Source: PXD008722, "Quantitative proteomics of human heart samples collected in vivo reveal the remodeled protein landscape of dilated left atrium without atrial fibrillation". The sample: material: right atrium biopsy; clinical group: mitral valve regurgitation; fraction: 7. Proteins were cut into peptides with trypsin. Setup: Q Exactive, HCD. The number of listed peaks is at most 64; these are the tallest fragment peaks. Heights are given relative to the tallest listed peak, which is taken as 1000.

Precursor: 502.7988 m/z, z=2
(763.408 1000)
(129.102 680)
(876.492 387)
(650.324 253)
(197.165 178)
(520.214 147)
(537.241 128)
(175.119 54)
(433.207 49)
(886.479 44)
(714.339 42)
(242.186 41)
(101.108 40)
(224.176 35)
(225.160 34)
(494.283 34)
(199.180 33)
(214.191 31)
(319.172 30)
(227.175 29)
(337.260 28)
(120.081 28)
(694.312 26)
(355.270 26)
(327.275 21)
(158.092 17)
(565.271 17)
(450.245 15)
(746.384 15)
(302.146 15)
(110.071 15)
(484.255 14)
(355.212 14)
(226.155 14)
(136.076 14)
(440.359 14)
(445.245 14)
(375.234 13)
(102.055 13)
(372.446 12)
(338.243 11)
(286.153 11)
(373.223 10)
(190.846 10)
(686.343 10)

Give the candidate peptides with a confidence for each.
KILIW(+31.99)SGR 0.90

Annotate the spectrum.
101.11 = a1; 158.09 = y1-NH3; 175.12 = y1; 199.18 = int. IL-CO; 214.19 = a2; 224.18 = b2-H2O; 225.16 = b2-NH3; 227.18 = int. IL; 242.19 = b2; 302.15 = y3-NH3; 319.17 = y3; 327.28 = a3; 337.26 = b3-H2O; 338.24 = b3-NH3; 355.27 = b3; 445.25 = int. LIW(+31.99); 494.28 = parent-NH3(2+); 520.21 = y4-NH3; 537.24 = y4; 650.32 = y5; 746.38 = y6-NH3; 763.41 = y6; 876.49 = y7

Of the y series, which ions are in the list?
y1, y3, y4, y5, y6 and y7.

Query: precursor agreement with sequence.
Taking 502.7980 as the calculated m/z, the error equals +1.6 ppm.

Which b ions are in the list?
b2 and b3.